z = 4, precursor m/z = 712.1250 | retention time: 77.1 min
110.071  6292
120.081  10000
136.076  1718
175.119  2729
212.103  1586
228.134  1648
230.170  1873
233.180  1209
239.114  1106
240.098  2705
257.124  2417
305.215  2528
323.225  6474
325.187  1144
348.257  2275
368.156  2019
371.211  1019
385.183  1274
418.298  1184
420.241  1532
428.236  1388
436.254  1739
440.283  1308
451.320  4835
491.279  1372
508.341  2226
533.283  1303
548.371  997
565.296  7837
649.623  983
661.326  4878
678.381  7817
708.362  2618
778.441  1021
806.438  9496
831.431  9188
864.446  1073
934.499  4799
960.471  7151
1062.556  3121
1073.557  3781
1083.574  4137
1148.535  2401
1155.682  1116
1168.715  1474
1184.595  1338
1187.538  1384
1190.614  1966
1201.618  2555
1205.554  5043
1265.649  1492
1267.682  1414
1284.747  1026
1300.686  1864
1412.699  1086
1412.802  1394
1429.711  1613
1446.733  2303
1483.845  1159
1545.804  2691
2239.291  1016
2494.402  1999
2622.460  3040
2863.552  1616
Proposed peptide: (+304.21)-MELQQQQQQVVQLEGLENATAR
Chance of being right: 99%
Monoisotopic mass: 2844.4724 Da
Matched intensity: 49%
Bond coverage: 15 of 21
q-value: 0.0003
From protein: Transmembrane and coiled-coil domain family 1 (Tmcc1, D3ZH14)
Residues: 602-623
Species: Rattus norvegicus
Precursor neutral mass: 2844.471 Da
Residues whose order the peaks leave open: G15-L16, E17-A21
Fragment ions:
110.071  6292 "?"
120.081  10000 "?"
136.076  1718 "?"
175.119  2729 "y1"
212.103  1586 "?"
228.134  1648 "internal-QV"
230.170  1873 "?"
233.180  1209 "?"
239.114  1106 "?"
240.098  2705 "?"
257.124  2417 "internal-QQ"
305.215  2528 "cleaved tag"
323.225  6474 "?"
325.187  1144 "?"
348.257  2275 "?"
368.156  2019 "?"
371.211  1019 "?"
385.183  1274 "internal-QQQ"
418.298  1184 "?"
420.241  1532 "?"
428.236  1388 "?"
436.254  1739 "b1"
440.283  1308 "internal-VVQL"
451.320  4835 "?"
491.279  1372 "?"
508.341  2226 "?"
533.283  1303 "?"
548.371  997 "?"
565.296  7837 "b2"
649.623  983 "?"
661.326  4878 "y6"
678.381  7817 "b3"
708.362  2618 "?"
778.441  1021 "a4"
806.438  9496 "b4"
831.431  9188 "y8"
864.446  1073 "?"
934.499  4799 "b5"
960.471  7151 "y9"
1062.556  3121 "b6"
1073.557  3781 "y10"
1083.574  4137 "?"
1148.535  2401 "?"
1155.682  1116 "?"
1168.715  1474 "?"
1184.595  1338 "y11-17"
1187.538  1384 "?"
1190.614  1966 "b7"
1201.618  2555 "y11"
1205.554  5043 "?"
1265.649  1492 "?"
1267.682  1414 "?"
1284.747  1026 "?"
1300.686  1864 "y12"
1412.699  1086 "?"
1412.802  1394 "?"
1429.711  1613 "b9-17"
1446.733  2303 "b9"
1483.845  1159 "?"
1545.804  2691 "b10"
2239.291  1016 "?"
2494.402  1999 "?"
2622.460  3040 "?"
2863.552  1616 "?"

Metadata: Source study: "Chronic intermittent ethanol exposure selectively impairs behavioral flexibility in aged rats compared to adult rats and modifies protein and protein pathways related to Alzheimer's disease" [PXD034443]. The sample derives from Rattus norvegicus. Recorded for this sample: material: hippocampus; time: aged (70 weeks old at start); tmt mix: ethanol gavage and water gavage rats; fraction: 18. Proteolysis was carried out with trypsin. MS instrument: Q Exactive HF.